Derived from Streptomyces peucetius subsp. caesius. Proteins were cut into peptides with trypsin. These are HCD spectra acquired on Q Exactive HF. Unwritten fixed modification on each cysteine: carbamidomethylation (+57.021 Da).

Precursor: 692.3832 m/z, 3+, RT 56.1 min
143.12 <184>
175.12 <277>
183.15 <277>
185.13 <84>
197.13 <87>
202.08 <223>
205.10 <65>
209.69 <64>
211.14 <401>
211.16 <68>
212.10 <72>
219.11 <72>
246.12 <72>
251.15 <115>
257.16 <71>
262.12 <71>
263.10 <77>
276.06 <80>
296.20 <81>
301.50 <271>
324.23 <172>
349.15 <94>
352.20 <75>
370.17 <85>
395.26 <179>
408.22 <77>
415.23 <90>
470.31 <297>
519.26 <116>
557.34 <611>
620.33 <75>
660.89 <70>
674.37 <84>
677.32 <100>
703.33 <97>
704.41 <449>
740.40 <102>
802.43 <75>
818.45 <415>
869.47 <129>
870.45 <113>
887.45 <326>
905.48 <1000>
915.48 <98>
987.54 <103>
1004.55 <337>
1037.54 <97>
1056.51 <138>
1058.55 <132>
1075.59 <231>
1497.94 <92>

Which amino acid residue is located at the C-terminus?
It is arginine (R).

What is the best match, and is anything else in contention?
{"FDKQGTPLLAVSNFSPVVR": "99%"}

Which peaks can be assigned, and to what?
y1+ = 175.12, y4+ = 470.31, y5+ = 557.34, y6+ = 704.41, y7+ = 818.45, y8+ = 905.48, y9+ = 1004.55, y10+ = 1075.59, b2+ = 263.10, b4+ = 519.26, b6+ = 677.32, b8+ = 887.45, y2-NH3+ = 257.16, y10-NH3+ = 1058.55, b12-H2O++ = 620.33, int PL-CO = 183.15, int LA = 185.13, int PV = 197.13, int SN = 202.08, int PL = 211.14, int NF = 262.12, int PVV = 296.20, int PLL = 324.23, int SNF = 349.15, int PLLA = 395.26, int KQGT = 415.23

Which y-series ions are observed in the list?
y1, y4, y5, y6, y7, y8, y9 and y10.

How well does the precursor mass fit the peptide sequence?
The error is +3.2 ppm, given a calculated m/z of 692.3810.

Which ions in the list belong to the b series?
b2, b4, b6 and b8.